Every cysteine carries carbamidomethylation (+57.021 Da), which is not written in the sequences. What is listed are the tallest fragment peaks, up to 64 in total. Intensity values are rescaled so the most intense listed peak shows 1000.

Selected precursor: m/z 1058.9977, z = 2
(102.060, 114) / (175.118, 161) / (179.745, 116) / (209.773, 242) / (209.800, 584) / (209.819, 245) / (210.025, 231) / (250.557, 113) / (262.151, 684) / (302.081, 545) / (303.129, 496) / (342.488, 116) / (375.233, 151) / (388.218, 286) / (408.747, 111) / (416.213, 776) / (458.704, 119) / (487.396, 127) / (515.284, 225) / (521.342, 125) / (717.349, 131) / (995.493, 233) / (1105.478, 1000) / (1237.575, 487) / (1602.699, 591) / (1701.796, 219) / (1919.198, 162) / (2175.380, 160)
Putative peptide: TSNIVSDYNQSNQYQISR
ID confidence: confident, 99%
Other possibilities: none in contention
PTMs: none
Chemical formula: C88H137N27O34
Backbone bonds with an ion: 9 of 17
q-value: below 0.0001
Source protein: Oligosaccharide repeat unit polymerase (BSQ49_04360, A0A3S6QND7)
Protein positions: 308-325
Observed mass: 2115.981 Da
Order not fixed by the main ion series: T1-N3, S6-D7, N9-Q10, S11-Q15
Peak labels: 1105.478 is b10-NH3, 416.213 is b4, 262.151 is y2, 1602.699 is y13, 303.129 is b3, 1237.575 is y10, 388.218 is a4, 995.493 is y8, 515.284 is b5, 1701.796 is y14, 175.118 is y1, 375.233 is y3, 717.349 is b7

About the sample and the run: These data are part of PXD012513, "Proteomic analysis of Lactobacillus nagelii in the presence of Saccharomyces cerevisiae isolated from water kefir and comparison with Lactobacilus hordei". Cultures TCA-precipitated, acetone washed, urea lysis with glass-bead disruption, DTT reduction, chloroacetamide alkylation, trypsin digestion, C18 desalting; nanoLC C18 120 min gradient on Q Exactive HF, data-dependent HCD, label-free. Experimental condition: organism: Liquorilactobacillus hordei; strain: TMW 1.1822; material: whole culture cells; treatment: none (single culture); time: 10 hour; medium: water kefir medium. Peptides were generated by digestion with trypsin. Instrument = Q Exactive HF; fragmentation = HCD.